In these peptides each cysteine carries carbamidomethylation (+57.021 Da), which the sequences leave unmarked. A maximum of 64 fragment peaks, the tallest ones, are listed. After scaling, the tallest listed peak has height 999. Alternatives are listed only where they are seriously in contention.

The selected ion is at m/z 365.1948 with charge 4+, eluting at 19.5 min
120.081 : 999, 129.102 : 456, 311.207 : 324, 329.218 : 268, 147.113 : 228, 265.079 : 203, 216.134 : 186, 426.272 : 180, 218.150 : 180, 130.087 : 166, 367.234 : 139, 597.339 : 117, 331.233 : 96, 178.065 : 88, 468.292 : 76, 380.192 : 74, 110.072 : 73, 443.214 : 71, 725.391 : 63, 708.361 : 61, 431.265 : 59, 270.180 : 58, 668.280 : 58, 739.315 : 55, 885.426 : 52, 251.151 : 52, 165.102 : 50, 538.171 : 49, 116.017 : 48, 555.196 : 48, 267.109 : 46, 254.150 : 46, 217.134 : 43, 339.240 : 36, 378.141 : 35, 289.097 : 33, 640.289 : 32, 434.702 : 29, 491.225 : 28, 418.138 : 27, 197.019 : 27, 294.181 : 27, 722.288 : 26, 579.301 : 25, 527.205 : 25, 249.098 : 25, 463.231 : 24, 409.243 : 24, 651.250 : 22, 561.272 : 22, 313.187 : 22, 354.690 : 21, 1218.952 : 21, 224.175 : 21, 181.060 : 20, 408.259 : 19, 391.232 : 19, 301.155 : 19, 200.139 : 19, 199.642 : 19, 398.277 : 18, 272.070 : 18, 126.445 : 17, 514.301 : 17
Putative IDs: {"SKLPFCQEHLAK": "99%"}
Elemental formula: C65H104N18O18S | Share of listed intensity explained: 75% | Cleavages seen: 10 of 11 | Protein: CENP-V/GFA domain-containing protein (SMACR_06573, A0A8S8ZSD7) | Location: 119-130 | Species: Sordaria macrospora | Observed mass: 1456.750 Da | Residues whose order the peaks leave open: S1-K2
Fragment assignments: 110.072 is imm. H, 120.081 is imm. F, 129.102 is y_1-H2O, 130.087 is y_1-NH3, 147.113 is y_1, 200.139 is y_2-H2O, 216.134 is b_2, 218.150 is y_2, 249.098 is EH-H2O internal, 251.151 is HL internal, 267.109 is EH internal, 289.097 is CQ internal, 311.207 is b_3-H2O, 329.218 is b_3, 331.233 is y_3, 339.240 is KLP internal, 354.690 is y_6-NH3^2, 380.192 is EHL internal, 398.277 is a_4, 408.259 is b_4-H2O, 409.243 is b_4-NH3, 418.138 is CQE internal, 426.272 is b_4, 434.702 is y_7-NH3^2, 443.214 is y_7^2, 468.292 is y_4, 555.196 is CQEH internal, 597.339 is y_5, 708.361 is y_6-NH3, 725.391 is y_6, 885.426 is y_7

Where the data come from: The sample is from Sordaria macrospora. The sample: strain: R19027 (wild type); genotype: wild type; genome: PRJNA391581; material: mycelium; time: 7 days; medium: BMM liquid medium; method: trypsin digestion, pH 8. enzyme=trypsin.